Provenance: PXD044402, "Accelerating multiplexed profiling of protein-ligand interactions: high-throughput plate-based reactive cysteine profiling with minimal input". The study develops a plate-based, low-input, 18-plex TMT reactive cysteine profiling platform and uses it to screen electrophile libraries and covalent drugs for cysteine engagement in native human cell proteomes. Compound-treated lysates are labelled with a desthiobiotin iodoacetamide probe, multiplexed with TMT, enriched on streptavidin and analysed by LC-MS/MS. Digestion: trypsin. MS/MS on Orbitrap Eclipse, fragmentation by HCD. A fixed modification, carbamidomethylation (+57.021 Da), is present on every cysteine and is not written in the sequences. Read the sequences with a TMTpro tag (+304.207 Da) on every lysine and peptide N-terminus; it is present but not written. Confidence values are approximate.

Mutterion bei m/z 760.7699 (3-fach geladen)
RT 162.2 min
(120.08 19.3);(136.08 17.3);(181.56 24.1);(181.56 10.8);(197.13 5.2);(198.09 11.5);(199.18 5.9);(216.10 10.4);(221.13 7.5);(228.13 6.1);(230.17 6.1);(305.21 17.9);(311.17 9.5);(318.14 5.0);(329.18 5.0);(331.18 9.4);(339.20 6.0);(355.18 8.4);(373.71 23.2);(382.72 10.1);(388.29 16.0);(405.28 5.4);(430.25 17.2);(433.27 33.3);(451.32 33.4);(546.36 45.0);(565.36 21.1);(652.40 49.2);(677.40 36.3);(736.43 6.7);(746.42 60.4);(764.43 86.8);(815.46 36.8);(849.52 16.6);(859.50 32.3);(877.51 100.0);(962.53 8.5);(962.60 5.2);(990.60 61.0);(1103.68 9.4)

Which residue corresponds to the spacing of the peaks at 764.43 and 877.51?
The spacing of 113.08 matches leucine or isoleucine (L/I), whose residue mass is 113.08.

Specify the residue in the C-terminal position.
K, lysine.

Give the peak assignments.
120.08 imm F, 136.08 imm Y, 198.09 internal NT-H2O, 216.10 internal NT, 228.13 internal IN, 305.21 intact tag, 311.17 internal INT-H2O, 329.18 internal INT, 405.28 a1, 433.27 b1, 451.32 y1, 546.36 b2, 565.36 y2, 652.40 y3, 677.40 b3, 736.43 a4, 746.42 b4-H2O, 764.43 b4, 815.46 y4, 849.52 a5, 859.50 b5-H2O, 877.51 b5, 962.53 y5, 962.60 a6, 990.60 b6, 1103.68 b7

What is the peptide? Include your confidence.
1. QLMSLIINTFYSNK (confidence 99%)

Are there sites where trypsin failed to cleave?
It has none.